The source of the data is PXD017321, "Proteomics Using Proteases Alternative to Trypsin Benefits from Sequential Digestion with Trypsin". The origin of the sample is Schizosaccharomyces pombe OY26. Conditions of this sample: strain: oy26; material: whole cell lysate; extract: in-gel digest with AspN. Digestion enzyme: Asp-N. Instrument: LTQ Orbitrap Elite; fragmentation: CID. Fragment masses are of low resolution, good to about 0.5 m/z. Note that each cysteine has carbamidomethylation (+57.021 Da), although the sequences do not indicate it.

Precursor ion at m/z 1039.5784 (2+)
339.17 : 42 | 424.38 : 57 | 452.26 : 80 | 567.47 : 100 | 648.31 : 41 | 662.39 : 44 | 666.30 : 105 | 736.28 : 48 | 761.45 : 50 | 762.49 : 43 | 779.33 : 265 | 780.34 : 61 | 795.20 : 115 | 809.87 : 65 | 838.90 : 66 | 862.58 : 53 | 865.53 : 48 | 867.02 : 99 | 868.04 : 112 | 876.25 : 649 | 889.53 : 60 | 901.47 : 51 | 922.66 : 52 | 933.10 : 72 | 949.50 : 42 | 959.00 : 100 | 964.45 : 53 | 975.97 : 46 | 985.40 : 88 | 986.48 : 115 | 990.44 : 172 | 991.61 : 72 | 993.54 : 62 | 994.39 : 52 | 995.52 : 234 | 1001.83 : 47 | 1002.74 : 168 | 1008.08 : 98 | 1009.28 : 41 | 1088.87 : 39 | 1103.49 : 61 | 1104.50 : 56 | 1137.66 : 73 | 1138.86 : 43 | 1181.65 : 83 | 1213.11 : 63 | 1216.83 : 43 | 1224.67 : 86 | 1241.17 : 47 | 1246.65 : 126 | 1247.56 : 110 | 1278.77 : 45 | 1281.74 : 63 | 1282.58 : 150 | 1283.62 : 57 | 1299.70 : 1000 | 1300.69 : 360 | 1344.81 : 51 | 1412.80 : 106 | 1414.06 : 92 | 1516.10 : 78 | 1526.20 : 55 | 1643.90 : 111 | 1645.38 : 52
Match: DVLPQLLPVLKQGLESANSG
Match confidence: 0.99
Also possible: none found
Modified residues: none
Elemental formula: C92H156N24O30
Monoisotopic mass: 2077.1419 Da
Mass error: +0.2 ppm
Explained intensity: 52%
Species: Schizosaccharomyces pombe
Neutral mass: 2077.142 Da
Fragment ions:
- y10, 990.44
- y11, 1103.49
- y13, 1299.70
- y14, 1412.80
- b6, 666.30
- b7, 779.33
- b11, 1216.83
- b12, 1344.81
- b15, 1643.90
- y13-H2O, 1281.74
- y13-NH3, 1282.58
- y17-H2O++, 867.02
- b6-H2O, 648.31
- b7-H2O, 761.45
- y17++ or b8, 876.25
- b7 13C, 780.34
- y10 13C, 991.61
- y13-NH3 13C, 1283.62
- y13 13C, 1300.69